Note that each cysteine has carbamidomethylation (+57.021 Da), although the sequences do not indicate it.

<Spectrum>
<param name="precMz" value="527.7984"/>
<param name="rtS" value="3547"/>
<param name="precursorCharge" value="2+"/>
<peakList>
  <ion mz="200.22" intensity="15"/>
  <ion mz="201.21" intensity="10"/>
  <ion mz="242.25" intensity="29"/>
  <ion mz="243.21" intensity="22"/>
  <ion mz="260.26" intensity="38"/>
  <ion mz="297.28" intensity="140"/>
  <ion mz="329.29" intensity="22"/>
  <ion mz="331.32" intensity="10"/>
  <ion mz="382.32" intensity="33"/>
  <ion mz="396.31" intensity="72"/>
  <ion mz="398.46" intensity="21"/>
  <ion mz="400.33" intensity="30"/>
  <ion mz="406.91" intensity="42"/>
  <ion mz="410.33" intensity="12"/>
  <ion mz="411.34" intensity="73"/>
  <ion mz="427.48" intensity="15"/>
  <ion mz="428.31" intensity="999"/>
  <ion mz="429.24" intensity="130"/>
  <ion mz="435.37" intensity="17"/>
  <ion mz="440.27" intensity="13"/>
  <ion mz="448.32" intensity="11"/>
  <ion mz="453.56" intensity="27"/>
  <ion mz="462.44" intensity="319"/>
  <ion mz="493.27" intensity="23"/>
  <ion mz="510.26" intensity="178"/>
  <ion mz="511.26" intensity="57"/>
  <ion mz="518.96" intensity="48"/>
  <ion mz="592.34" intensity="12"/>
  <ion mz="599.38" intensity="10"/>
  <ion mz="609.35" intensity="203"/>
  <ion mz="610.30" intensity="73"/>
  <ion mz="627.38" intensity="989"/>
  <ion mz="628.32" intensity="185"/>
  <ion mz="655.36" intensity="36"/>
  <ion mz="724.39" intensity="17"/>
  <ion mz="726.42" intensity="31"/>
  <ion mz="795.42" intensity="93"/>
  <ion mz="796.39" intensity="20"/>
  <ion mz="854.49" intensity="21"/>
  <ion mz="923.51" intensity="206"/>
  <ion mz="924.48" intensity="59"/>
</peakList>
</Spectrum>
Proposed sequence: TVGAAQVPAQL (very high)
Modified residues: none
Explained intensity: 79%
Bonds covered: 7 of 10
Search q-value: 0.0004
Source protein: Monocyte differentiation antigen CD14 (CD14, P08571)
Location: 95-105
Precursor neutral mass: 1053.582 Da
Ion assignments: 242.25 [y2-H2O], 260.26 [y2], 329.29 [b4], 331.32 [y3], 382.32 [b5-H2O], 400.33 [b5], 411.34 [y4-NH3], 428.31 [y4], 429.24 [y4 isotope], 510.26 [b6-H2O], 518.96 [precursor-H2O++], 609.35 [b7-H2O], 627.38 [b7], 628.32 [b7 isotope], 655.36 [y6], 724.39 [b8], 726.42 [y7], 795.42 [b9], 796.39 [b9 isotope], 854.49 [y9], 923.51 [b10], 924.48 [b10 isotope]

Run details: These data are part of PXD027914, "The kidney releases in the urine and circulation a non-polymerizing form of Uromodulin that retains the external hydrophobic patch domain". Sample: Homo sapiens. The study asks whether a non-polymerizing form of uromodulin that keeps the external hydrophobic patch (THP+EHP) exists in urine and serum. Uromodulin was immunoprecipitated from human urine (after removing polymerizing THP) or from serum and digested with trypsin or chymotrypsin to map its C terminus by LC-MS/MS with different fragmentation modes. Recorded for this sample: method: Orbitrap Fusion Lumos, chymotrypsin digest, CID. The digestion used chymotrypsin. Fragmentation | CID. Expect fragment mass errors of up to 0.5 m/z.